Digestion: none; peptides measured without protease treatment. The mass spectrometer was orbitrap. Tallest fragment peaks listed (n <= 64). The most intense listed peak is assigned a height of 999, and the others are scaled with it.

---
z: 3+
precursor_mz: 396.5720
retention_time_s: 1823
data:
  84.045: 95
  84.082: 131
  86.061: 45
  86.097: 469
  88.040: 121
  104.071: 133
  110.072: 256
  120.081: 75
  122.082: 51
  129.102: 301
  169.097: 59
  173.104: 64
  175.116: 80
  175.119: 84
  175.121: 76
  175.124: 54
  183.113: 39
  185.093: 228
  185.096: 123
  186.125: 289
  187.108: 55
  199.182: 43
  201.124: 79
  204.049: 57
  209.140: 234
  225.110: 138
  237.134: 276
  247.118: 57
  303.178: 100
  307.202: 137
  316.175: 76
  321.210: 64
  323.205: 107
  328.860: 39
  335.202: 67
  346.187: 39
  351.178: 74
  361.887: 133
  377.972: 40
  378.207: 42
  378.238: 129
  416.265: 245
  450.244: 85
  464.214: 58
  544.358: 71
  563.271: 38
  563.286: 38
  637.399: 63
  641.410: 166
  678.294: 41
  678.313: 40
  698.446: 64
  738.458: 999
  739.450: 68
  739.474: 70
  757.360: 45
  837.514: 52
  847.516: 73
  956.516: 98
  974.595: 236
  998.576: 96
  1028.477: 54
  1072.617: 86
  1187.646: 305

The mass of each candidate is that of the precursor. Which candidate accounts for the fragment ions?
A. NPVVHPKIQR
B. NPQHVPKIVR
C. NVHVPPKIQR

NVHVPPKIQR, listed as C. Matched fragment ions of the b and y series: 6 for A, 1 for B and 11 for C.

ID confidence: 99%
Peak annotations: y1 (175.119), y2 (303.178), y3 (416.265), y4 (544.358), y5 (641.410), y5++ (321.210), y6 (738.458), y7 (837.514), y8 (974.595), b3 (351.178), b4 (450.244), b7-NH3++ (378.207), a2 (186.125), int(VH-CO) (209.140), int(VH) (237.134), immonium Q-NH3 (84.045), immonium K-NH3 (84.082), immonium L/I (86.097), immonium H (110.072)